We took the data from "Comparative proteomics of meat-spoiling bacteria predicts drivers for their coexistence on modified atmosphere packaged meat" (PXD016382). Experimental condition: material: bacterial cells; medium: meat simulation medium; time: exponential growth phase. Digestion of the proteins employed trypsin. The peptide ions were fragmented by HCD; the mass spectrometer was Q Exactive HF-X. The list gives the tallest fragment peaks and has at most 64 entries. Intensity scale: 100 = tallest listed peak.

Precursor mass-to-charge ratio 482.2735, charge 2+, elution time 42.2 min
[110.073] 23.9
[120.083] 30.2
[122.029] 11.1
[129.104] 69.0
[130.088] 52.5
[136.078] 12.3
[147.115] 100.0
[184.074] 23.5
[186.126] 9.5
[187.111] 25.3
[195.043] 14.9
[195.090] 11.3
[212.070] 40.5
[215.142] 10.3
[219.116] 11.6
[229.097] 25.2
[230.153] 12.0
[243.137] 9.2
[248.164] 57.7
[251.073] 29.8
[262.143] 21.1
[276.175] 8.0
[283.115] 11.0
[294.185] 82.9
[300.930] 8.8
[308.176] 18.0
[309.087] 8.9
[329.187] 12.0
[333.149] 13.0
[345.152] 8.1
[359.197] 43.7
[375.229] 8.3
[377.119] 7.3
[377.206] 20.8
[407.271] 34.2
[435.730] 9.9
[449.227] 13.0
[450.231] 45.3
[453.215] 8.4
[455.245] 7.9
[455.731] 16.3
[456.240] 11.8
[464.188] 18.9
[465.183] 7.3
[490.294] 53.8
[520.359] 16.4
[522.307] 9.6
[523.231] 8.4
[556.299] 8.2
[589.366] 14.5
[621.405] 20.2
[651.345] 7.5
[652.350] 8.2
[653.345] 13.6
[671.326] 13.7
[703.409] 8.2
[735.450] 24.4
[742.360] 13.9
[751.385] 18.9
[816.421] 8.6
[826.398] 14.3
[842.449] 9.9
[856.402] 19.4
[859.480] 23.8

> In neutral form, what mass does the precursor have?
962.532 Da, where the mass equals 2 times (m/z − 1.00728).

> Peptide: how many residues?
Length: 8 residues.

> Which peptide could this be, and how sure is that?
1) NNNTLIFK [near certain]

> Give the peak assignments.
120.083 is imm(F) | 129.104 is y1-H2O | 130.088 is y1-NH3 | 147.115 is y1 | 212.070 is b2-NH3 | 229.097 is b2 | 276.175 is y2-H2O | 294.185 is y2 | 329.187 is int. NTL | 407.271 is y3 | 520.359 is y4 | 621.405 is y5 | 652.350 is b6-H2O | 735.450 is y6

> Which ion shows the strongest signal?
The identity of the m/z 147.115 peak is y1: the last residue (K), charge 1+.

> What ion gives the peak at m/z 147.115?
m/z 147.115 is identified as y1, representing the last residue (K), charge 1+.

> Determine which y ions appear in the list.
y1, y2, y3, y4, y5 and y6.

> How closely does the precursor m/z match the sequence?
Error in ppm: +14.4 (calculated m/z 482.2665).